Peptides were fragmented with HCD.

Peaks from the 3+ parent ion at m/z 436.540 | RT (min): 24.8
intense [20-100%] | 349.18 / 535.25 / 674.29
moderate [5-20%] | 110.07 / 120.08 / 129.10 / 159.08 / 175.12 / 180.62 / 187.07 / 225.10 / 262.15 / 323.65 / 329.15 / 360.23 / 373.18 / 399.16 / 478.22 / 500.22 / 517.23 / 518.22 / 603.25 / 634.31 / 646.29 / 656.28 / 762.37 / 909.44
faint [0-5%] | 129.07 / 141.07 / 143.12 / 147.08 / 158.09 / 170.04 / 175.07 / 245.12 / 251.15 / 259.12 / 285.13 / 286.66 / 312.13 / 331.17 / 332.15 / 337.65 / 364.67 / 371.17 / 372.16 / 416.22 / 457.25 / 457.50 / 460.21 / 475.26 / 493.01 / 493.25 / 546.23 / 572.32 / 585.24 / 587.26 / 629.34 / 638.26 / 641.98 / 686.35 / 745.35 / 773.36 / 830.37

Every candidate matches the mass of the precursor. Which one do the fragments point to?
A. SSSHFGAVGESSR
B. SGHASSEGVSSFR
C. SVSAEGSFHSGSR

A (SSSHFGAVGESSR). Series b and y, matched ions: 16 for A, 3 for B and 2 for C.

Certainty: high
Matched peaks:
- 535.25: y5
- 674.29: b7
- 349.18: y3
- 478.22: y4
- 175.12: y1
- 646.29: a7
- 603.25: b6
- 110.07: immonium H
- 656.28: b7-H2O
- 517.23: y5-H2O
- 187.07: int. GE
- 634.31: y6
- 159.08: int. GE-CO
- 762.37: y8
- 909.44: y9
- 518.22: y5-NH3
- 225.10: int. SH
- 262.15: y2
- 399.16: b4
- 120.08: immonium F
- 546.23: b5
- 158.09: y1-NH3
- 773.36: b8
- 830.37: b9
- 147.08: a2
- 332.15: y3-NH3
- 585.24: b6-H2O
- 259.12: y5-H2O++
- 460.21: y4-H2O
- 285.13: int. HF
- 245.12: y2-NH3
- 371.17: a4
- 175.07: b2
- 372.16: int. SHF
- 129.07: int. GA
- 331.17: y3-H2O
- 312.13: int. SSH
- 745.35: a8
- 337.65: b7++